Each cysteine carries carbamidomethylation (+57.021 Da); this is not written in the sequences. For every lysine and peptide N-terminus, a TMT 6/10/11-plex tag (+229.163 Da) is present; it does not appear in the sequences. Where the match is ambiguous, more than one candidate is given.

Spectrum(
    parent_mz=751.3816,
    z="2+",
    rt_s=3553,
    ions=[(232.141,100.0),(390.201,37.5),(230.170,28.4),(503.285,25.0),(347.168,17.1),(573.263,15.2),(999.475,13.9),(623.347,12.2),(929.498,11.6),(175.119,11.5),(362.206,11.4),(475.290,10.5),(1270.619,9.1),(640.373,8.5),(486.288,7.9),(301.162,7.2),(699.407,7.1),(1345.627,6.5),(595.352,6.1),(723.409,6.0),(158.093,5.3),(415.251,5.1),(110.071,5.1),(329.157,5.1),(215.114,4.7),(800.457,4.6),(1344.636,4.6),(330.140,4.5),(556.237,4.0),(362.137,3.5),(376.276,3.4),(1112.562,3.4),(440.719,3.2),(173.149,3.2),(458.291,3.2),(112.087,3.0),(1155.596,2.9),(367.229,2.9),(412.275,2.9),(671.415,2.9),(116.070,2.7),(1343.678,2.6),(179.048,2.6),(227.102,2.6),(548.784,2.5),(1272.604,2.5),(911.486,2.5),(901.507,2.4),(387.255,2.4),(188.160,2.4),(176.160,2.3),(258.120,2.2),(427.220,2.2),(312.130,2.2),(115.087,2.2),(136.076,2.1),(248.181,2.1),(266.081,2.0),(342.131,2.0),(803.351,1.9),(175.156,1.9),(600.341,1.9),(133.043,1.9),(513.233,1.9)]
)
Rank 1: CLPVTEPEN[Deamidated]GR
Match probability: 99%
Elemental formula: C60[13C]4H105N16[15N]O22S
Calculated monoisotopic mass: 1500.7445 Da
Intensity explained: 74%
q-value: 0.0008
Protein's organism: Canis lupus
Precursor neutral mass: 1500.749 Da
Fragment annotation: y1 at 175.119 | y2 at 232.141 | y3 at 347.168 | y5 at 573.263 | y7 at 803.351 | y9 at 999.475 | y10 at 1112.562 | b1 at 390.201 | b2 at 503.285 | b3 at 600.341 | b4 at 699.407 | b5 at 800.457 | b6 at 929.498 | b8 at 1155.596 | b9 at 1270.619 | y1-NH3 at 158.093 | y2-NH3 at 215.114 | y3-H2O at 329.157 | y3-NH3 at 330.140 | y5-NH3 at 556.237 | b6-H2O at 911.486 | a1 at 362.206 | a2 at 475.290 | a4 at 671.415 | a6 at 901.507 | internal EP at 227.102 | internal PEN[Deamidated] at 342.131 | internal PVTE at 427.220 | imm. R-NH3 at 112.087 | imm. C(cam) at 133.043 | cleaved tag at 230.170

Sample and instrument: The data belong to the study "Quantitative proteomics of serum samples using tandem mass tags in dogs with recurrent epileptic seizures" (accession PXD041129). The sample was taken from Canis lupus. Conditions of this sample: material: serum. Protein cleavage by trypsin. The instrument was Q Exactive.